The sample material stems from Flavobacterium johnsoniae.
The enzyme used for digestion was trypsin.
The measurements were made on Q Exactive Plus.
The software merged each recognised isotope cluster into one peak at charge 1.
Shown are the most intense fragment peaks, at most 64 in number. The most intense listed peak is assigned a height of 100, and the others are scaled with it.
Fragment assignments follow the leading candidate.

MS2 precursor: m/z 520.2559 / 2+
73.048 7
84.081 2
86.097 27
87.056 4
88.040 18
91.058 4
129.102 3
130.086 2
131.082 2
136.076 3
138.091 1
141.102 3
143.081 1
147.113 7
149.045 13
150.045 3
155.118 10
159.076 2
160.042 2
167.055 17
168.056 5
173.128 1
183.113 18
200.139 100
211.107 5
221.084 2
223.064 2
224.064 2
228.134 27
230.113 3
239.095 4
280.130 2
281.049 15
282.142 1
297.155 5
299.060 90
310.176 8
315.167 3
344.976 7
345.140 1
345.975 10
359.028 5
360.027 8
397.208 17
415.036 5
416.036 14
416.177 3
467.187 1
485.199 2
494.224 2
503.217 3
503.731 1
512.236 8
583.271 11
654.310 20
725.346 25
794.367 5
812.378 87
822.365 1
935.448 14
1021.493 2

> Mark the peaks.
147.113 → y(1)
310.176 → y(2)
397.208 → y(3)
512.236 → y(4)
583.271 → y(5)
654.310 → y(6)
725.346 → y(7)
812.378 → y(8)
228.134 → b(2)
315.167 → b(3)
129.102 → y(1)-H2O
130.086 → y(1)-NH3
494.224 → y(4)-H2O
794.367 → y(8)-H2O
211.107 → b(2)-NH3
297.155 → b(3)-H2O
87.056 → a(1)
200.139 → a(2)
131.082 → int(SA-CO)
143.081 → int(AA)
159.076 → int(SA)
230.113 → int(SAA)
345.140 → int(AADS)
84.081 → imm K-NH3
86.097 → imm L/I
88.040 → imm D
136.076 → imm Y

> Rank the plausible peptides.
NLSAAADSYK
Estimated confidence: 99%
Alternatives: none close

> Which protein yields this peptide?
Tetratricopeptide repeat-containing protein (SAMN05444388_105333, A0A1M5PDG3), residues 83 to 92.

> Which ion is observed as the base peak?
At m/z 200.139 the ion is a(2), which denotes the first 2 residues (NL), charge 1+, minus CO.

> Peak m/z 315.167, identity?
The peak at m/z 315.167 is assigned to b(3), which represents the first 3 residues (NLS), charge 1+.

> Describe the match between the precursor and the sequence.
Using the theoretical m/z of 520.2564, one obtains an error of -0.9 ppm.